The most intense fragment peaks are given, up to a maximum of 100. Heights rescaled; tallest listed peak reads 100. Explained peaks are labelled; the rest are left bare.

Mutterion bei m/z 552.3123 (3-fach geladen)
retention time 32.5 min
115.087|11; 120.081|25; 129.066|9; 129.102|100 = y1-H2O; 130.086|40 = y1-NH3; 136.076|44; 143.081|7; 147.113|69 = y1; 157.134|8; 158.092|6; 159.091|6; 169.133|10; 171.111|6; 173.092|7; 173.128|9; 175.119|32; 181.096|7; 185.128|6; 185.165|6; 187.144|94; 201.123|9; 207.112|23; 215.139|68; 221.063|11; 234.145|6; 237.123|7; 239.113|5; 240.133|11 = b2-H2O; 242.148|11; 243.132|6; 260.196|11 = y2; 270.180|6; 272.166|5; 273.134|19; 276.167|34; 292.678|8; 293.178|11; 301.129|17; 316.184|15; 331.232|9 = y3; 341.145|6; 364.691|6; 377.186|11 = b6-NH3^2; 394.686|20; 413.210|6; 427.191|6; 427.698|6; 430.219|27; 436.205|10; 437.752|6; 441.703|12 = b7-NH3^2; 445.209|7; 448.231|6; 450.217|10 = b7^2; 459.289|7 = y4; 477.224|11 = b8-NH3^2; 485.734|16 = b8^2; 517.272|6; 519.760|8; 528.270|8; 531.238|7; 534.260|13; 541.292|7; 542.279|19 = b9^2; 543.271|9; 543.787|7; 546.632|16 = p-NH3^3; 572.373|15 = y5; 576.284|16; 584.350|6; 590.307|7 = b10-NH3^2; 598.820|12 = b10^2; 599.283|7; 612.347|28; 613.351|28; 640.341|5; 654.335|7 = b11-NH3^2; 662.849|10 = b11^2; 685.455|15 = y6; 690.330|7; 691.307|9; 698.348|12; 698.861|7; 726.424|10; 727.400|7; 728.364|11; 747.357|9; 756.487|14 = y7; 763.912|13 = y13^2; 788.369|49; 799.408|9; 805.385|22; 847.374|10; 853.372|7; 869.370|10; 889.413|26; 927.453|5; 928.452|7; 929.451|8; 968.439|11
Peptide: KERNQNEALLQAIK
Posterior probability: 99%
Mods: none; Chemical formula: C70H123N23O23; Monoisotopic mass: 1653.9162 Da; Precursor mass error: -0.7 ppm; Intensity explained: 29%; Cleavages seen: 8 of 13; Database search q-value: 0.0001

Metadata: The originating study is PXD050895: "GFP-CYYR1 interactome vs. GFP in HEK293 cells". Sampled organism(s): Homo sapiens. Sample details: strain: HEK293; material: cell lysate; extract: GFP-Trap affinity pull-down. Digestion protease: trypsin. Fragment spectra were generated by HCD and measured on Q Exactive HF-X.